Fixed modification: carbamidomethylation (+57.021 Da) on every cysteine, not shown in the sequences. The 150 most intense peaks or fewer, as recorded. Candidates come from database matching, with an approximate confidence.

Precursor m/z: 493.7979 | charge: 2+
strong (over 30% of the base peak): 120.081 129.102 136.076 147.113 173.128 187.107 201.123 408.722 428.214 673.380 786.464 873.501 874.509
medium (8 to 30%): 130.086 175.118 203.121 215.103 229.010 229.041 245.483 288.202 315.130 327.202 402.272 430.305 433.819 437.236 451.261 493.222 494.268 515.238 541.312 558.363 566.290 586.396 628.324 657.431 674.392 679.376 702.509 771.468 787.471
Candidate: LSLDQALVK (0.99)
PTMs: none
Chemical formula: C44H79N11O14
Calculated mass: 985.5808 Da
Mass error: +0.5 ppm
Explained intensity: 52%
Bonds covered: 7 of 8
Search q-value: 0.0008
Measured neutral mass: 985.581 Da
Peak labels: [(873.501, "y8"), (173.128, "a2"), (673.380, "y6"), (786.464, "y7"), (201.123, "b2"), (129.102, "y1-H2O"), (874.509, "y8 M+1"), (147.113, "y1"), (428.214, "internal LDQA"), (787.471, "y7 M+1"), (130.086, "y1-NH3"), (558.363, "y5"), (430.305, "y4"), (628.324, "b6"), (315.130, "internal DQA")]

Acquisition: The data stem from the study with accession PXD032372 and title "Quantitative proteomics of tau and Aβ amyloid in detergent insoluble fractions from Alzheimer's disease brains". This sample is of Homo sapiens origin. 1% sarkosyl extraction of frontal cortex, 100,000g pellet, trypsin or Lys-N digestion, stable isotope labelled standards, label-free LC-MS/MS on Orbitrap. The sample: material: frontal cortex; clinical group: Alzheimer's disease. For digestion, trypsin was used. The mass spectrometer used was Orbitrap Eclipse, with HCD as the fragmentation method.